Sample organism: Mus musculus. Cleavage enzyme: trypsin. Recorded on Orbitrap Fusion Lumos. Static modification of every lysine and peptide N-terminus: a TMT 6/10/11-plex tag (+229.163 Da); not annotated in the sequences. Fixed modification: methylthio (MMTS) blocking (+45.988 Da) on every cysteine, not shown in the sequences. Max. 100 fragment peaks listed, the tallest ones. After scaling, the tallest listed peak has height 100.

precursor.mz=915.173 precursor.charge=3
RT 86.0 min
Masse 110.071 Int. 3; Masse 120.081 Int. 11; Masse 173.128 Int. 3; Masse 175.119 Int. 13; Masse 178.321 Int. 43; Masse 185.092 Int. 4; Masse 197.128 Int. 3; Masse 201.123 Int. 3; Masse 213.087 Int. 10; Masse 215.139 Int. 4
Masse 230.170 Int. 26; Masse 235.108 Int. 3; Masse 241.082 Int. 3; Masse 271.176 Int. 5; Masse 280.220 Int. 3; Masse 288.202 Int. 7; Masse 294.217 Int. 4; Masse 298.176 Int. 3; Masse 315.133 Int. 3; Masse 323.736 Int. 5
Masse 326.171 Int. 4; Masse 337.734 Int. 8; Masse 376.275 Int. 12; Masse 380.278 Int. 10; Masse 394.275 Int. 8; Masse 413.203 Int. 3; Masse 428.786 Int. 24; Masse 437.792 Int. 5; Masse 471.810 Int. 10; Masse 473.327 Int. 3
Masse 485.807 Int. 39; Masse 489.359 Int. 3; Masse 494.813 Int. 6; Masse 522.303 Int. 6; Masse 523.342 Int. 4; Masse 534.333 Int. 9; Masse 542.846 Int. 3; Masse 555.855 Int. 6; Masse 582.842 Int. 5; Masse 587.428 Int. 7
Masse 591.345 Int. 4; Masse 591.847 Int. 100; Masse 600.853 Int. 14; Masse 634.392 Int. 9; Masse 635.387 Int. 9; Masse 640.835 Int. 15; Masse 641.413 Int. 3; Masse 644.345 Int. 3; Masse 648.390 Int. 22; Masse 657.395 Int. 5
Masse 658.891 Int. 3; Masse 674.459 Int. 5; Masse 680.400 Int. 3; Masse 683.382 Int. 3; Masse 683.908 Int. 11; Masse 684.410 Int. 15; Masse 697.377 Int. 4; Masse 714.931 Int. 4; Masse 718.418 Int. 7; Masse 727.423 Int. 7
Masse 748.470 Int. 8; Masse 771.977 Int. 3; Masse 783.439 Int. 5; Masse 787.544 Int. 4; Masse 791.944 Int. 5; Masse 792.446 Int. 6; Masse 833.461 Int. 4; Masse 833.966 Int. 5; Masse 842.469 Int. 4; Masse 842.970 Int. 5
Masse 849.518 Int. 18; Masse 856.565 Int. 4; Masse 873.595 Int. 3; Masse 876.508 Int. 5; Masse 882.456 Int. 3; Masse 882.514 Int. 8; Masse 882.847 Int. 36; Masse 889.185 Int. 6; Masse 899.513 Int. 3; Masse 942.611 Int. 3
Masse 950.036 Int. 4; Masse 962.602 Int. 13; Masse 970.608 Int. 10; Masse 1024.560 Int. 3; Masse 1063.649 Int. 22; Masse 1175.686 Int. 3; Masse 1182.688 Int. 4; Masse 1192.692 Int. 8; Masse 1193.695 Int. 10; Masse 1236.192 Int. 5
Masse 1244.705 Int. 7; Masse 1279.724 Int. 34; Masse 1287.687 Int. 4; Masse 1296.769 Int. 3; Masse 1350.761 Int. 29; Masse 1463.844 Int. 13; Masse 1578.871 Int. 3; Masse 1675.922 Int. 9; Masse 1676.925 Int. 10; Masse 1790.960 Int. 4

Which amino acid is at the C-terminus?
Arginine (R).

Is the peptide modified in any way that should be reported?
Yes. To report: phosphorylation on S4.

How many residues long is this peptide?
It has 20 residues.

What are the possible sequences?
KSLS[+79.9663]NPDIASETLTLLSFLR
Assignment confidence: 0.99
Not ruled out: -

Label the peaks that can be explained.
- y1 +R, 175.119
- y2 +L, 288.202
- y4 +SF, 522.303
- y5 +L, 635.387
- y6 +L, 748.470
- y7 +T, 849.518
- y8 +L, 962.602
- y9 +T, 1063.649
- y10 +E, 1192.692
- y11 +S, 1279.724
- y12 +A, 1350.761
- y13 +I, 1463.844
- y14 +D, 1578.871
- y15 +P, 1675.922
- b1 +K, 587.428
- b1^2, 294.217
- b2 +S, 674.459
- b2^2, 337.734
- b3 +L, 787.544
- b3^2, 394.275
- b7^2, 640.835
- b8^2 +I, 697.377
- y2-17, 271.176
- b4-98, 856.565
- b4-98^2, 428.786
- b5-98, 970.608
- b5-98^2, 485.807
- b6-98^2, 534.333
- b7-98, 1182.688
- b7-98^2, 591.847
- b8-98^2, 648.390
- b9-98^2, 683.908
- b10-98^2, 727.423
- b11-98^2, 791.944
- b12-98^2, 842.469
- b12-18^2, 882.456
- prec-98^3, 882.514
- internal SL-28, 173.128
- internal PD-28, 185.092
- internal TL-18, 197.128
- internal SL, 201.123
- internal PD, 213.087
- internal TL, 215.139
- internal SF, 235.108
- internal PDI, 326.171
- immonium F, 120.081
- whole tag, 230.170
- b9-98^2 M+1, 684.410
- b11-98^2 M+1, 792.446
- b12-98^2 M+1, 842.970
- y10 M+1, 1193.695
- y15 M+1, 1676.925

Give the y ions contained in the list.
y1, y2, y4, y5, y6, y7, y8, y9, y10, y11, y12, y13, y14 and y15.

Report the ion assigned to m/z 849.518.
Peak at m/z 849.518, assigned y7: the last 7 residues (TLLSFLR), charge 1+.